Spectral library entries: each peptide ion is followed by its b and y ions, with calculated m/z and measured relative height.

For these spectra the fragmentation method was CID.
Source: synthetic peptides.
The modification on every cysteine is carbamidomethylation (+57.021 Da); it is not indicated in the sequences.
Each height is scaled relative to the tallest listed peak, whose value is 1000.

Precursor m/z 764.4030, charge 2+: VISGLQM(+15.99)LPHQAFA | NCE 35
<peaks>
237.123 Th, 20 <y2>
300.192 Th, 30 <b3>
357.213 Th, 50 <b4>
436.219 Th, 30 <y4>
470.297 Th, 100 <b5>
529.758 Th, 30 <y9^2+>
546.797 Th, 30 <b10^2+>
573.278 Th, 60 <y5>
586.300 Th, 30 <y10^2+>
598.356 Th, 100 <b6>
610.826 Th, 80 <b11^2+>
614.811 Th, 110 <y11^2+>
646.345 Th, 510 <b12^2+>
658.327 Th, 750 <y12^2+>
670.331 Th, 690 <y6>
714.869 Th, 70 <y13^2+>
719.879 Th, 1000 <b13^2+>
745.391 Th, 160 <b7>
783.415 Th, 210 <y7>
858.475 Th, 380 <b8>
930.450 Th, 220 <y8>
955.528 Th, 20 <b9>
1058.509 Th, 200 <y9>
1092.587 Th, 30 <b10>
1171.593 Th, 40 <y10>
1220.646 Th, 20 <b11>
1228.614 Th, 60 <y11>
1291.683 Th, 50 <b12>
1315.646 Th, 100 <y12>
</peaks>

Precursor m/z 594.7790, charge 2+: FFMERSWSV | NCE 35
<peaks>
205.118 Th, 190 <y2>
295.144 Th, 350 <b2>
391.198 Th, 40 <y3>
426.185 Th, 50 <b3>
447.711 Th, 80 <y7^2+>
478.230 Th, 150 <y4>
492.723 Th, 90 <b7^2+>
521.245 Th, 60 <y8^2+>
536.239 Th, 330 <b8^2+>
555.227 Th, 40 <b4>
634.331 Th, 150 <y5>
711.328 Th, 140 <b5>
763.373 Th, 290 <y6>
798.360 Th, 140 <b6>
894.414 Th, 1000 <y7>
984.440 Th, 550 <b7>
1041.482 Th, 60 <y8>
1071.472 Th, 110 <b8>
</peaks>

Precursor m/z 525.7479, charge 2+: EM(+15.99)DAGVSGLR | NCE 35
<peaks>
175.119 Th, 40 <y1>
277.085 Th, 20 <b2>
288.203 Th, 30 <y2>
345.224 Th, 240 <y3>
432.257 Th, 1000 <y4>
461.227 Th, 20 <y9^2+>
463.149 Th, 30 <b4>
531.325 Th, 140 <y5>
588.346 Th, 550 <y6>
619.239 Th, 40 <b6>
659.383 Th, 70 <y7>
706.271 Th, 10 <b7>
774.410 Th, 140 <y8>
</peaks>

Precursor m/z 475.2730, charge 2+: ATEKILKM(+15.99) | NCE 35
<peaks>
166.053 Th, 882 <y1>
173.092 Th, 118 <b2>
294.148 Th, 588 <y2>
324.709 Th, 118 <y5^2+>
389.231 Th, 353 <y6^2+>
392.750 Th, 177 <b7^2+>
407.232 Th, 412 <y3>
430.230 Th, 294 <b4>
439.754 Th, 588 <y7^2+>
520.316 Th, 529 <y4>
543.314 Th, 471 <b5>
648.411 Th, 471 <y5>
656.398 Th, 941 <b6>
777.454 Th, 353 <y6>
784.493 Th, 1000 <b7>
</peaks>

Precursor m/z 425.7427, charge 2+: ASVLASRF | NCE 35
<peaks>
159.076 Th, 50 <b2>
166.086 Th, 300 <y1>
240.632 Th, 390 <y4^2+>
258.145 Th, 190 <b3>
322.187 Th, 90 <y2>
343.203 Th, 370 <b7^2+>
346.708 Th, 340 <y6^2+>
371.229 Th, 450 <b4>
390.224 Th, 20 <y7^2+>
409.219 Th, 480 <y3>
442.266 Th, 200 <b5>
480.257 Th, 1000 <y4>
529.298 Th, 50 <b6>
593.341 Th, 670 <y5>
685.399 Th, 570 <b7>
692.409 Th, 150 <y6>
</peaks>

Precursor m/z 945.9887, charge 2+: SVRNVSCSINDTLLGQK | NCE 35
<peaks>
275.171 Th, 10 <y2>
332.193 Th, 200 <y3>
343.209 Th, 60 <b3>
445.277 Th, 190 <y4>
445.711 Th, 50 <b8^2+>
457.252 Th, 60 <b4>
501.285 Th, 10 <y9^2+>
544.801 Th, 10 <y10^2+>
556.320 Th, 140 <b5>
558.361 Th, 110 <y5>
559.275 Th, 40 <b10^2+>
616.788 Th, 40 <b11^2+>
624.816 Th, 20 <y11^2+>
643.352 Th, 140 <b6>
659.409 Th, 690 <y6>
667.312 Th, 110 <b12^2+>
668.332 Th, 40 <y12^2+>
723.854 Th, 30 <b13^2+>
774.436 Th, 120 <y7>
780.396 Th, 60 <b14^2+>
803.383 Th, 120 <b7>
808.907 Th, 10 <b15^2+>
852.939 Th, 170 <y15^2+>
872.936 Th, 100 <b16^2+>
888.479 Th, 240 <y8>
890.415 Th, 150 <b8>
902.473 Th, 100 <y16^2+>
1001.563 Th, 60 <y9>
1003.499 Th, 280 <b9>
1088.595 Th, 130 <y10>
1117.542 Th, 180 <b10>
1232.569 Th, 1000 <b11>
1248.625 Th, 80 <y11>
1333.616 Th, 160 <b12>
1335.657 Th, 160 <y12>
1434.726 Th, 20 <y13>
1446.701 Th, 320 <b13>
1548.769 Th, 60 <y14>
1559.785 Th, 600 <b14>
1616.806 Th, 200 <b15>
1744.865 Th, 110 <b16>
</peaks>

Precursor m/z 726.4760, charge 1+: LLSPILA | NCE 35
<peaks>
227.175 Th, 20 <b2>
411.260 Th, 130 <b4>
413.276 Th, 570 <y4>
500.308 Th, 320 <y5>
524.344 Th, 340 <b5>
613.392 Th, 150 <y6>
637.428 Th, 1000 <b6>
</peaks>

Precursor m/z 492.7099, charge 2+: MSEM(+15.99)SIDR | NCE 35
<peaks>
175.119 Th, 220 <y1>
219.080 Th, 240 <b2>
290.146 Th, 390 <y2>
319.152 Th, 20 <y5^2+>
348.122 Th, 90 <b3>
383.674 Th, 290 <y6^2+>
403.230 Th, 180 <y3>
427.190 Th, 320 <y7^2+>
582.190 Th, 40 <b5>
637.297 Th, 540 <y5>
695.274 Th, 60 <b6>
766.340 Th, 790 <y6>
810.301 Th, 130 <b7>
853.372 Th, 1000 <y7>
</peaks>

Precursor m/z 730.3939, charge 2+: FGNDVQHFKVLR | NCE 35
<peaks>
288.203 Th, 100 <y2>
319.140 Th, 40 <b3>
387.271 Th, 200 <y3>
399.680 Th, 20 <b7^2+>
400.250 Th, 90 <y6^2+>
434.167 Th, 240 <b4>
464.280 Th, 20 <y7^2+>
473.214 Th, 20 <b8^2+>
513.814 Th, 400 <y8^2+>
515.366 Th, 320 <y4>
533.235 Th, 100 <b5>
571.327 Th, 230 <y9^2+>
586.796 Th, 40 <b10^2+>
628.349 Th, 290 <y10^2+>
643.338 Th, 50 <b11^2+>
656.860 Th, 250 <y11^2+>
661.294 Th, 80 <b6>
662.435 Th, 610 <y5>
798.353 Th, 280 <b7>
799.494 Th, 1000 <y6>
927.552 Th, 860 <y7>
945.421 Th, 320 <b8>
1026.621 Th, 410 <y8>
1073.516 Th, 170 <b9>
1141.648 Th, 90 <y9>
1172.585 Th, 80 <b10>
1255.691 Th, 20 <y10>
1285.669 Th, 260 <b11>
1312.712 Th, 30 <y11>
</peaks>

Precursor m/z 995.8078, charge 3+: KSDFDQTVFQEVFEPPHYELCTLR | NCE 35
<peaks>
331.161 Th, 46 <b3>
389.251 Th, 11 <y3>
411.685 Th, 46 <b7^2+>
461.219 Th, 23 <b8^2+>
477.739 Th, 23 <y7^2+>
478.230 Th, 69 <b4>
534.753 Th, 57 <b9^2+>
546.269 Th, 253 <y8^2+>
549.281 Th, 34 <y4>
593.257 Th, 115 <b5>
594.795 Th, 80 <y9^2+>
598.783 Th, 57 <b10^2+>
643.322 Th, 1000 <y10^2+>
662.365 Th, 149 <y5>
663.304 Th, 172 <b11^2+>
707.843 Th, 80 <y11^2+>
712.838 Th, 115 <b12^2+>
721.315 Th, 57 <b6>
781.377 Th, 138 <y12^2+>
786.372 Th, 80 <b13^2+>
791.408 Th, 149 <y6>
822.363 Th, 138 <b7>
830.911 Th, 241 <y13^2+>
850.894 Th, 161 <b14^2+>
895.433 Th, 172 <y14^2+>
899.420 Th, 126 <b15^2+>
921.431 Th, 460 <b8>
947.947 Th, 172 <b16^2+>
954.471 Th, 299 <y7>
959.462 Th, 276 <y15^2+>
1016.476 Th, 57 <b17^2+>
1032.996 Th, 103 <y16^2+>
1068.500 Th, 92 <b9>
1082.530 Th, 103 <y17^2+>
1091.530 Th, 138 <y8>
1098.008 Th, 69 <b18^2+>
1133.054 Th, 126 <y18^2+>
1162.529 Th, 149 <b19^2+>
1188.583 Th, 299 <y9>
1196.558 Th, 57 <b10>
1197.083 Th, 207 <y19^2+>
1254.597 Th, 126 <y20^2+>
1285.636 Th, 701 <y10>
1299.086 Th, 69 <b21^2+>
1325.601 Th, 138 <b11>
1328.131 Th, 103 <y21^2+>
1349.610 Th, 23 <b22^2+>
1385.645 Th, 69 <y22^2+>
1406.152 Th, 46 <b23^2+>
1414.678 Th, 138 <y11>
1424.669 Th, 138 <b12>
1429.161 Th, 80 <y23^2+>
1561.747 Th, 126 <y12>
1700.780 Th, 195 <b14>
1789.858 Th, 11 <y14>
</peaks>